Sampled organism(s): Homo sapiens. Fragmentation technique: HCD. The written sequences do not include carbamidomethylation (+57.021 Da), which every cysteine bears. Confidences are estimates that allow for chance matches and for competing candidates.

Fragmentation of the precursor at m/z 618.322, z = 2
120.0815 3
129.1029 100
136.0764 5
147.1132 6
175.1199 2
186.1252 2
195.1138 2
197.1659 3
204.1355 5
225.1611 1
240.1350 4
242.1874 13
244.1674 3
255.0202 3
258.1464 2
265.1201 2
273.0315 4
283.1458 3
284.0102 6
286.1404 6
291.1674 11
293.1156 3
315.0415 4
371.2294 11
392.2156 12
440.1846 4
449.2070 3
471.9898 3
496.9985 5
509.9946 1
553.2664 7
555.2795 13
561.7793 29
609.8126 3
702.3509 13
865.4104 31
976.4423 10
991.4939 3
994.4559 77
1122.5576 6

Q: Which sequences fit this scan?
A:
* IKEYFYTSGK (prob. 99%)

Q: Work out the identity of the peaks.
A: y1+ (147.1132); y2+ (204.1355); y3+ (291.1674); y4+ (392.2156); y5+ (555.2795); y6+ (702.3509); y7+ (865.4104); y8+ (994.4559); y9+ (1122.5576); y9++ (561.7793); b2+ (242.1874); b3+ (371.2294); y1-H2O+ (129.1029); y2-H2O+ (186.1252); y8-H2O+ (976.4423); y9-NH3++ (553.2664); b2-NH3+ (225.1611); p-NH3++ (609.8126); KE-H2O internal (240.1350); KE internal (258.1464); YT internal (265.1201); EY internal (293.1156); EYF internal (440.1846); immonium F (120.0815); immonium Y (136.0764)

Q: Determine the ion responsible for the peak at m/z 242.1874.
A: For m/z 242.1874, the assignment is b2+: the first 2 residues (IK), charge 1+.

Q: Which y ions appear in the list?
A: y1, y2, y3, y4, y5, y6, y7, y8 and y9.

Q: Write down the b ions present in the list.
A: b2 and b3.